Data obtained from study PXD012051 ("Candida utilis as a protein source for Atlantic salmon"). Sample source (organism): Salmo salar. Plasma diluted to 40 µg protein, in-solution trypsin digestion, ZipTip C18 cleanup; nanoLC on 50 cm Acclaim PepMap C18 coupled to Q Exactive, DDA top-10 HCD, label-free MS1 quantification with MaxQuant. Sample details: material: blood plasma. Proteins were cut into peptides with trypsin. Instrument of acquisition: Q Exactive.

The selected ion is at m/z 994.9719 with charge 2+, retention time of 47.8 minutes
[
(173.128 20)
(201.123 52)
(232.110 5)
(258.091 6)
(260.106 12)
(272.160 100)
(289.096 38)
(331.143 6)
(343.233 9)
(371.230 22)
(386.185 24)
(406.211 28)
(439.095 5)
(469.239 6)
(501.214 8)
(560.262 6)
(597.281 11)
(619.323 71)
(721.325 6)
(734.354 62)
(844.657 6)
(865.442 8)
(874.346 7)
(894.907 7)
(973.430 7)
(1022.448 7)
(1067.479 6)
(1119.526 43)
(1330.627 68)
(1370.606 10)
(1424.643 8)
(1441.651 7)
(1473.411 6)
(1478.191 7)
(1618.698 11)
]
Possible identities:
#1 SLAVC(cam)QPNPC(cam)KN(deam)GGVC(cam)VK (prob. 90%)
Modifications: carbamidomethylation on C5, carbamidomethylation on C10, deamidation on N12 and carbamidomethylation on C16
Formula: C81H137N25O27S3
Error: +0.7 ppm
Explained intensity: 90%
Cleavages seen: 8 of 17
Order taken from the database: S1-L2, C5-Q6, P7-N8, P9-K11, G13-V15, C16-K18
Explained peaks: 173.128 a2, 201.123 b2, 232.110 int VC(cam)-CO, 258.091 int PC(cam), 260.106 int VC(cam), 272.160 b3, 289.096 int C(cam)Q, 331.143 int AVC(cam), 343.233 a4, 371.230 b4, 386.185 int PC(cam)K, 406.211 y3, 501.214 int PC(cam)KN(deam), 560.262 y10++, 597.281 int PNPC(cam)K, 619.323 y6, 721.325 y13-NH3++, 734.354 y7, 894.907 y16++, 1119.526 y10, 1330.627 y12, 1370.606 b12, 1441.651 y13-NH3, 1618.698 y14